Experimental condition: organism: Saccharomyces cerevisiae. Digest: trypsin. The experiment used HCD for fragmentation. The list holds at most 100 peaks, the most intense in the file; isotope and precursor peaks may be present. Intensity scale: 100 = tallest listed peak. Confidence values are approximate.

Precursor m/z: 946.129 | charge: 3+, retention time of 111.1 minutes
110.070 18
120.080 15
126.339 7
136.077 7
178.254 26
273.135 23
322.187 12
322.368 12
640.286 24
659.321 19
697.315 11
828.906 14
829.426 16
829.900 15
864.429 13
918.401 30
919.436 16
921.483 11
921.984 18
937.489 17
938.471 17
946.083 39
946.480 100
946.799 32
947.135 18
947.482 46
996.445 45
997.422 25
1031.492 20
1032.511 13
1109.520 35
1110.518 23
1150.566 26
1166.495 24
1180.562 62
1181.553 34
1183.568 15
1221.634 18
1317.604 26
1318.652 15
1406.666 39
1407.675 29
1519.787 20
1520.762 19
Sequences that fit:
* HLNMTVAELFLDIHAIYEEQQGSR + a sodium ion in place of a proton (+21.982 Da) (site open) (confidence 40%)
Peak annotations: 1180.562 is y10+, 996.445 is y8+, 1406.666 is b12+, 1109.520 is y9+, 918.401 is b8+, 1407.675 is b12+ 13C, 1317.604 is y11+, 1110.518 is y9+ 13C, 1031.492 is b9+, 1519.787 is b13+, 659.321 is y11++, 110.070 is imm. H, 829.900 is y14++, 120.080 is imm. F, 828.906 is b14++, 864.429 is b15++, 322.187 is int. IHA, 136.077 is imm. Y